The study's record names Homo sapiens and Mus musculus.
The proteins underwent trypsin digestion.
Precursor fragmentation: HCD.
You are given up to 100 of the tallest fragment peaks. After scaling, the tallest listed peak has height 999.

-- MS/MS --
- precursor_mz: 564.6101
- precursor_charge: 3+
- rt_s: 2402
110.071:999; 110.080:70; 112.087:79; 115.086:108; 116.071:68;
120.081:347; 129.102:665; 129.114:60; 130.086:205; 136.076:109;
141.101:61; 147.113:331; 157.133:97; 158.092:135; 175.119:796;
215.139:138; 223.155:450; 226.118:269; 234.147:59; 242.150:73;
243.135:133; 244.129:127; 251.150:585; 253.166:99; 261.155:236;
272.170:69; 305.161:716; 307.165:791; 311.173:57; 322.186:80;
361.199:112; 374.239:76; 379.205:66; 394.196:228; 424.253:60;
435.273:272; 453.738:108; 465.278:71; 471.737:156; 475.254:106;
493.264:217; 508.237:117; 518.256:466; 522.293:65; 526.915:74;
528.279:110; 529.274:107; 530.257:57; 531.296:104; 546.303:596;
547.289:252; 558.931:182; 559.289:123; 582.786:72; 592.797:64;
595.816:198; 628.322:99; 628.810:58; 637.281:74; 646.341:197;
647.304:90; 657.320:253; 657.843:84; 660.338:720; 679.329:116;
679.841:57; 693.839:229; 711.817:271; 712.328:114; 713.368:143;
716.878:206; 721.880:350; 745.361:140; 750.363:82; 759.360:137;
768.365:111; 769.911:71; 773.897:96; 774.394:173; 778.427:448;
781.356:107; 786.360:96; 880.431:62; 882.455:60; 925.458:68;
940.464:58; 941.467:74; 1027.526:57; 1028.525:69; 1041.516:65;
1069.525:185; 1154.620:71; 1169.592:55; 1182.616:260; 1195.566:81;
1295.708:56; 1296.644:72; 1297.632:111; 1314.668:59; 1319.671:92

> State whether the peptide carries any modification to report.
None.

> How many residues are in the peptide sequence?
It contains 13 residues.

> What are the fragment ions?
175.119 y1, 508.237 y4, 637.281 y5, 750.363 y6, 453.738 y7^2+, 518.256 y8^2+, 582.786 y9^2+, 647.304 y10^2+, 711.817 y11^2+, 526.915 y12^3+, 528.279 b4, 657.320 b5, 786.360 b6, 471.737 b7^2+, 592.797 b9^2+, 628.322 b10^2+, 693.839 b11^2+, 759.360 b12^2+, 158.092 y1-NH3, 781.356 y12-NH3^2+, 253.166 b2-NH3, 768.365 b6-H2O, 558.931 parent-NH3^3+, 112.087 Imm-R-NH3, 129.114 Imm-R

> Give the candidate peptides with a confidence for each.
LREEEERLEAMMR
P(correct): 99%